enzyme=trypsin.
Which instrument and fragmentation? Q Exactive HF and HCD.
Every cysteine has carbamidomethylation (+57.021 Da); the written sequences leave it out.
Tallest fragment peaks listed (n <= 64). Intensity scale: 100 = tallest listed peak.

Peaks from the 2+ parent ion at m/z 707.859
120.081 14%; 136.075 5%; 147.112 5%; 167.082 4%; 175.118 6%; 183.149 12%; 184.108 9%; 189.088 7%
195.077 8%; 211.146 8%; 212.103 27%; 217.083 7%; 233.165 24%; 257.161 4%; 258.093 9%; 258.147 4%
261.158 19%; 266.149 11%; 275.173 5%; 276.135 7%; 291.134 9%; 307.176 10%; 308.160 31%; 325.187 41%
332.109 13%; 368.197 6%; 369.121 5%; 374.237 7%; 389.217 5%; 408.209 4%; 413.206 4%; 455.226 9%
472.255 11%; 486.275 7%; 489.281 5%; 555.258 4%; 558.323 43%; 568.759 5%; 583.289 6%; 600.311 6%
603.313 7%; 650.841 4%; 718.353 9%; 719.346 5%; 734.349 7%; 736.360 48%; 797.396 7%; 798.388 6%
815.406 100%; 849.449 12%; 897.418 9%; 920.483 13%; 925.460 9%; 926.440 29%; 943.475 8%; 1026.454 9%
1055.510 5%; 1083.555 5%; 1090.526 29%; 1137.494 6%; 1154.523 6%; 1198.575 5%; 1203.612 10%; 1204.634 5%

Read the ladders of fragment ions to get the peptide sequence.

In neutral form, the 2+ precursor at m/z 707.859 has a mass of 1413.703 Da.

y ions: C-terminus first, starting mass water plus a proton (19.018):
y1 147.112: +128.094 = K
y2 261.158: +114.046 = N
y3 374.237: +113.079 = L/I
y5 558.323: +184.086 = a mass that would fit P + S
y6 718.353: +160.030 = C(+57.02)
y7 815.406: +97.053 = P
y8 943.475: +128.069 = Q
y9 1090.526: +147.051 = F
y10 1203.612: +113.086 = L/I
Step from the final y ion to the whole peptide (MH+): 211.10 = a mass that would fit N + P

b series (read from the N-terminus; start 1.007, a proton):
b2 212.103: +211.096 = a mass that would fit N + P
b3 325.187: +113.084 = L/I
b4 472.255: +147.068 = F
b5 600.311: +128.056 = Q

Together the steps give [gap 211.096]LFQPC[gap 184.086]LNK, with each open stretch written as its mass. Read L as L or I.

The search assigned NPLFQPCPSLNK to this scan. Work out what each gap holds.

- NP: calculated 211.096, observed 211.096
- PS: calculated 184.085, observed 184.086
Whole peptide: calculated 1413.707 Da, measured 1413.703.

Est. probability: 99%
Marked peaks: 815.406 [y7], 558.323 [y5], 325.187 [b3], 308.160 [b3-NH3], 926.440 [y8-NH3], 1090.526 [y9], 212.103 [b2], 261.158 [y2], 120.081 [Imm-F], 183.149 [PL-CO internal], 472.255 [b4], 1203.612 [y10], 307.176 [b3-H2O], 184.108 [a2], 925.460 [y8-H2O], 718.353 [y6], 455.226 [b4-NH3], 211.146 [PL internal], 195.077 [b2-NH3], 943.475 [y8], 276.135 [FQ internal], 797.396 [y7-H2O], 374.237 [y3], 798.388 [y7-NH3], 600.311 [b5], 583.289 [b5-NH3], 389.217 [LFQ internal], 147.112 [y1], 650.841 [y11^2], 408.209 [y7^2], 555.258 [PCPSL internal]